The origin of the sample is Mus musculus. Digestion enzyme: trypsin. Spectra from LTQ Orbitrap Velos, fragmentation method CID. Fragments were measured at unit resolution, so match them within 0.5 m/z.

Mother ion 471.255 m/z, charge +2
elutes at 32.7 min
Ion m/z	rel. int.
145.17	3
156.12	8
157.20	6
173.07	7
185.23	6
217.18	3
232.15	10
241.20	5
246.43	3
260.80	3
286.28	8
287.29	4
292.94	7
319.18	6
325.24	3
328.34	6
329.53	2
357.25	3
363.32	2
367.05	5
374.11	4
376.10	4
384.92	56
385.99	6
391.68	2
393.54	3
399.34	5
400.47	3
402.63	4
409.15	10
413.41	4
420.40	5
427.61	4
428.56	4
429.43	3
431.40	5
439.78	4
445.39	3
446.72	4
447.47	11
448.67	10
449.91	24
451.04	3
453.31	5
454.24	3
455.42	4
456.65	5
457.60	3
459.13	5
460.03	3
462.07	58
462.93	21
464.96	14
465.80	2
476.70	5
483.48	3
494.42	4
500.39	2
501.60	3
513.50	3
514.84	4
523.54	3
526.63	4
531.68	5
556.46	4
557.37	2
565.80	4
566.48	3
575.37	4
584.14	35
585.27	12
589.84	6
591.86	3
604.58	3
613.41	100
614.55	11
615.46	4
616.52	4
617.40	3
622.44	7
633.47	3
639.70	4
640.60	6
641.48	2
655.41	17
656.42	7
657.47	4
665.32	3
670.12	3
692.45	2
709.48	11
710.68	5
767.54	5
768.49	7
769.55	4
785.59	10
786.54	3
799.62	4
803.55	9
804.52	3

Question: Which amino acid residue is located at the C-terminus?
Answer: Arginine, written R.

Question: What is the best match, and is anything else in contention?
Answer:
1. GDRGARPGR, highly likely, 90%

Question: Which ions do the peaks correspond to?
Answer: 613.41 is y6, 462.07 is p-H2O²⁺, 614.55 is y6 iso1, 232.15 is y2, 173.07 is b2, 556.46 is y5, 145.17 is a2

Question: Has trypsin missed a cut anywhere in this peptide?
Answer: Cleavage did not occur after R3; the total is 1.

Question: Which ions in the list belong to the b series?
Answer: b2.

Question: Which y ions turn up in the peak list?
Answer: y2, y5 and y6.

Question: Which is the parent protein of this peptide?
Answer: Procollagen-lysine,2-oxoglutarate 5-dioxygenase 2 (Plod2, Q9R0B9), residues 2 to 10.